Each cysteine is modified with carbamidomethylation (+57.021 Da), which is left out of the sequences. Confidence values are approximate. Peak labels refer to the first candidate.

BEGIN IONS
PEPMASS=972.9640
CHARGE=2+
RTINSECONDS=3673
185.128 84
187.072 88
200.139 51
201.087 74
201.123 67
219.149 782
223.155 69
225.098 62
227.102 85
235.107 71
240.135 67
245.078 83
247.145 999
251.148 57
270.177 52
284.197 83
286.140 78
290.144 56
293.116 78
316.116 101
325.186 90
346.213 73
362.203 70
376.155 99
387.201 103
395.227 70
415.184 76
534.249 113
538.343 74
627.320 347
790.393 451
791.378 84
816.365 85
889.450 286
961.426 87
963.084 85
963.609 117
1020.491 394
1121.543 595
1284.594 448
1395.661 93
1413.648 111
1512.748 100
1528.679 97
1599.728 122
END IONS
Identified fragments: y2 +DR 290.144; y5 +SHI 627.320; y6 +Y 790.393; y7 +V 889.450; y8 +M 1020.491; y9 +T 1121.543; y10 +Y 1284.594; y11 +E 1413.648; y12 +D 1528.679; y13 +A 1599.728; b2 +VF 247.145; b3 +V 346.213; y11-H2O 1395.661; a2 219.149; int(AD) 187.072; int(SH) 225.098; int(DE) 245.078; int(VAD) 286.140; int(EY) 293.116; int(ADE) 316.116; int(VADE) 415.184
Possible sequences: {"VFVADEYTMVYSHIDR": 0.99}
Mass error: +2.4 ppm
Intensity explained: 74%
Backbone bonds with an ion: 11 of 15
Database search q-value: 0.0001
Observed mass: 1943.913 Da

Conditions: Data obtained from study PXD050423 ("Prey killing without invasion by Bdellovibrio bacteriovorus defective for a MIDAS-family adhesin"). Experimental condition: organism: Escherichia coli prey with Bdellovibrio bacteriovorus predator; strain: B. bacteriovorus HD100 Δbd0875 on E. coli S17-1; material: empty bdelloplasts enriched by Percoll gradient; genotype: predator deletion of bd0875 (MIDAS adhesin). enzyme=trypsin. Which instrument and fragmentation? Q Exactive and HCD.